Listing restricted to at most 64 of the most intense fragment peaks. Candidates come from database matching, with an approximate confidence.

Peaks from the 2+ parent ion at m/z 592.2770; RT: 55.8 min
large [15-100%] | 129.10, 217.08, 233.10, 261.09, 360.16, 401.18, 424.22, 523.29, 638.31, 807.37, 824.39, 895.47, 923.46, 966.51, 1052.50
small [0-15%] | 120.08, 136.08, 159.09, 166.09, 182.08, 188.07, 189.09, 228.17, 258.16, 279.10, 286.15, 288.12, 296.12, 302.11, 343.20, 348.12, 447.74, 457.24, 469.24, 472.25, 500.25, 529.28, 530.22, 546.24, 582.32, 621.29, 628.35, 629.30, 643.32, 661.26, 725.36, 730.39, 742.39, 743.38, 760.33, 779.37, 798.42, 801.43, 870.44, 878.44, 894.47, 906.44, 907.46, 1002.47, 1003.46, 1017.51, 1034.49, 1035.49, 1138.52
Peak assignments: 136.08 = Imm-Y, 159.09 = Imm-W, 182.08 = y1, 228.17 = internal VK, 233.10 = a2, 258.16 = internal VW-CO, 261.09 = b2, 279.10 = y2-NH3, 286.15 = internal VW, 296.12 = y2, 302.11 = internal WD, 343.20 = internal DVK, 360.16 = b3, 401.18 = internal VWD, 424.22 = y3, 457.24 = internal DVKN, 500.25 = internal VWDV, 523.29 = y4, 529.28 = internal WDVK, 530.22 = internal EVWD, 546.24 = b4, 621.29 = y5-NH3, 638.31 = y5, 661.26 = b5, 760.33 = b6, 807.37 = y6-NH3, 824.39 = y6, 906.44 = y7-NH3, 923.46 = y7, 1002.47 = b8, 1034.49 = y8-H2O, 1035.49 = y8-NH3, 1052.50 = y8
Peptide: MEVWDVKNY 0.99
Mods: none
Calculated monoisotopic mass: 1182.5379 Da
Precursor error: +1.3 ppm
Cleavages seen: 8 of 8
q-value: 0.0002
Protein match: Eukaryotic translation initiation factor 2A (EIF2A, Q9BY44)
Precursor neutral mass: 1182.539 Da

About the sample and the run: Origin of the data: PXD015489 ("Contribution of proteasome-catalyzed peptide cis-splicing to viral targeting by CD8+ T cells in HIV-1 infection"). Source species: Homo sapiens. The sample: strain: C8166; material: T cell line cells; treatment: uninfected; extract: HLA class I-bound peptides (W6/32 immunoprecipitation). A protease was not used on the sample before the peptides were measured. The instrument was Orbitrap Fusion Lumos.